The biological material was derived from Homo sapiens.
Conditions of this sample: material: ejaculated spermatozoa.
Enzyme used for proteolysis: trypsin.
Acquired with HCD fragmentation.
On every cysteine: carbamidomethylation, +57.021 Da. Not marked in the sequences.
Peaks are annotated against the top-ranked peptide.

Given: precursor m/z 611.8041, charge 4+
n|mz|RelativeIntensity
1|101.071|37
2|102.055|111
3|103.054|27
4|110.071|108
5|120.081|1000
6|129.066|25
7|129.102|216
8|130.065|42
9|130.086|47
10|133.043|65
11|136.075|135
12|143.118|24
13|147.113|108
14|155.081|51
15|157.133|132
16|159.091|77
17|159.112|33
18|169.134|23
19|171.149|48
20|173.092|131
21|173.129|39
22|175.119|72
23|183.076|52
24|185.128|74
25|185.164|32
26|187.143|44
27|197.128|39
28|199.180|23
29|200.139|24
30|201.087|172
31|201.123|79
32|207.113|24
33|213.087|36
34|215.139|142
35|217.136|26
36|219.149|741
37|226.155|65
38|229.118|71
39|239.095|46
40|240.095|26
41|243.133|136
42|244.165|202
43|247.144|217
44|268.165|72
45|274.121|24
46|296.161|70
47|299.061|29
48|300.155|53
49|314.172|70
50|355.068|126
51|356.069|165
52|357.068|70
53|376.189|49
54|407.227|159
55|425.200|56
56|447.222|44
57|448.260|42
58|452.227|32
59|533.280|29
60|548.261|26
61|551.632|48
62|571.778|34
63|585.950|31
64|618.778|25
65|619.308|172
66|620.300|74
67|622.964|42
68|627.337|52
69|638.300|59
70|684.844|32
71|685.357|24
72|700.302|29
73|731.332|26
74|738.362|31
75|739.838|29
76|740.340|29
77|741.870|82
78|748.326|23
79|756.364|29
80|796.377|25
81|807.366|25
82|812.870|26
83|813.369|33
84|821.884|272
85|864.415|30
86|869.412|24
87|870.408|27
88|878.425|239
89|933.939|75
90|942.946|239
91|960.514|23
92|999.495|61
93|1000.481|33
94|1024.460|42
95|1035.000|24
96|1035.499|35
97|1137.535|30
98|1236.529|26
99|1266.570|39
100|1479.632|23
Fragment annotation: 147.113 y1, 244.165 y2, 407.227 y3, 619.308 y5, 756.364 y6, 627.337 y10++, 684.844 y11++, 741.870 y12++, 821.884 y13++, 548.261 y13+++, 878.425 y14++, 585.950 y14+++, 942.946 y15++, 999.495 y16++, 1035.000 y17++, 247.144 b2, 376.189 b3, 447.222 b4, 129.102 y1-H2O, 130.086 y1-NH3, 226.155 y2-H2O, 738.362 y6-H2O, 812.870 y13-H2O++, 813.369 y13-NH3++, 869.412 y14-H2O++, 933.939 y15-H2O++, 219.149 a2, 157.133 AI-CO internal, 173.092 EA-CO internal, 183.076 EA-H2O internal, 185.128 AI internal, 201.087 EA internal, 201.123 VE-CO internal, 213.087 PD internal, 215.139 IE-CO internal, 229.118 VE internal, 243.133 IE internal, 274.121 IC internal, 296.161 EAI-H2O internal, 300.155 VEA internal, 314.172 EAI internal, 102.055 imm. E, 110.071 imm. H, 120.081 imm. F, 133.043 imm. C(cam), 136.075 imm. Y, 1035.499 y17++ M+1
Interpretation: FVEAIEICNDVLREHPDYPK
Match probability: 0.99
Alternative assignments: none close
Molecular formula: C109H166N28O34S
Precursor error: +1.3 ppm
Bonds covered: 14 of 19
From protein: Tetratricopeptide repeat protein 21A (TTC21A, Q8NDW8)
Species: Homo sapiens